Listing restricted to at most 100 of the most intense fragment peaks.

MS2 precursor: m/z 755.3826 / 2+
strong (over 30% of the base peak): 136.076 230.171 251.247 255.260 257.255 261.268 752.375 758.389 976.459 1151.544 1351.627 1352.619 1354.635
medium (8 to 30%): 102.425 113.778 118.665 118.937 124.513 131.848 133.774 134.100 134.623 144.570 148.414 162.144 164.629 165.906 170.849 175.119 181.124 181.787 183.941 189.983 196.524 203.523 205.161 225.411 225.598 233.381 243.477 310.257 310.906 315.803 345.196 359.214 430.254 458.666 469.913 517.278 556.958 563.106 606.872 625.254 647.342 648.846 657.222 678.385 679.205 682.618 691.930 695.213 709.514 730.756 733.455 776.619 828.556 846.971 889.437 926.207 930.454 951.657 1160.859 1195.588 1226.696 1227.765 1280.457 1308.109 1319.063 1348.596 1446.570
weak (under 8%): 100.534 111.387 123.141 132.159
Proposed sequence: (tmt)-EAVNDMSPYVR
Confidence: 0.99
Modifications: a TMT 6/10/11-plex tag on the N-terminus
Molecular formula: C62[13C]4H105N16[15N]O21S
Calculated monoisotopic mass: 1508.7496 Da
Matched intensity: 21%
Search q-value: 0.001
Interpreted peaks:
175.119  y1
752.375  y6
1151.544  y10
359.214  b1
430.254  b2
758.389  b5
889.437  b6
976.459  b7
517.278  y4-NH3
136.076  imm(Y)
230.171  whole tag

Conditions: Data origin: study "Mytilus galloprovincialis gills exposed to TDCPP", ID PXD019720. Sample origin: Mytilus galloprovincialis. Sample conditions: run type: fraction series; material: gills; mixed conditions: control, solvent control (acetone) and TDCPP 10 µg/L at 7 and 28 days; extract: high pH reversed-phase peptide fraction; fraction: fraction 2. Enzyme used for proteolysis: trypsin. Run on LTQ Orbitrap Elite.